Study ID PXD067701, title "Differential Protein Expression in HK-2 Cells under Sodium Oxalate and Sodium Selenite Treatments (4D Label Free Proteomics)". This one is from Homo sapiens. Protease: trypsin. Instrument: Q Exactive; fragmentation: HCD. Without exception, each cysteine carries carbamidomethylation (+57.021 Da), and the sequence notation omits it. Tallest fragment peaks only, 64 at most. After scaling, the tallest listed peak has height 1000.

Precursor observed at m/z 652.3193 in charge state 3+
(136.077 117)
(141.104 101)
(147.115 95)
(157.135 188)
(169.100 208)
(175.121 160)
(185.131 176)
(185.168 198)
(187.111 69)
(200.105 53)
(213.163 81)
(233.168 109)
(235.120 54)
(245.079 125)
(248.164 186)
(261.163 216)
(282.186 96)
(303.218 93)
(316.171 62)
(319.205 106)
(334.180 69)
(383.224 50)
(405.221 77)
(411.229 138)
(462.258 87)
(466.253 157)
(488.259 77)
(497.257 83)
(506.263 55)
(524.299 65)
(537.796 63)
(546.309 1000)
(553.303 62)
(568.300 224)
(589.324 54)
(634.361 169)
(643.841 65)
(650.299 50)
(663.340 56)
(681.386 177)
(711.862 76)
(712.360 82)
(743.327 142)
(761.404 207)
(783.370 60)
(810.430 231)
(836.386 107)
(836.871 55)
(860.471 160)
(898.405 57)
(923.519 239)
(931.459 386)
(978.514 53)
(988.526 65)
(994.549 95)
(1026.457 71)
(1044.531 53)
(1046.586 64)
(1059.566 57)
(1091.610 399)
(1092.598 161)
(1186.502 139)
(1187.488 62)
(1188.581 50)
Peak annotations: 175.121 -> y1 +R | 303.218 -> y2 +K | 783.370 -> y6 | 898.405 -> y7 +D | 1026.457 -> y8 +Q | 1186.502 -> y9 +C | 650.299 -> y10^2+ +I | 743.327 -> y12^2+ +GE | 836.386 -> y14^2+ +SV | 185.131 -> b2 +AL | 488.259 -> y4-NH3 | 157.135 -> a2 | 136.077 -> imm(Y)
ID: ALVSVGEICQDYDSDKR
Confidence: 90%
Chemical formula: C81H131N23O31S; Monoisotopic mass: 1953.9102 Da; Error: +13.2 ppm; Intensity explained: 17%; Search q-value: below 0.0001; Order taken from the database: A1-L2, S4-V5, G6-E7, Y12-D15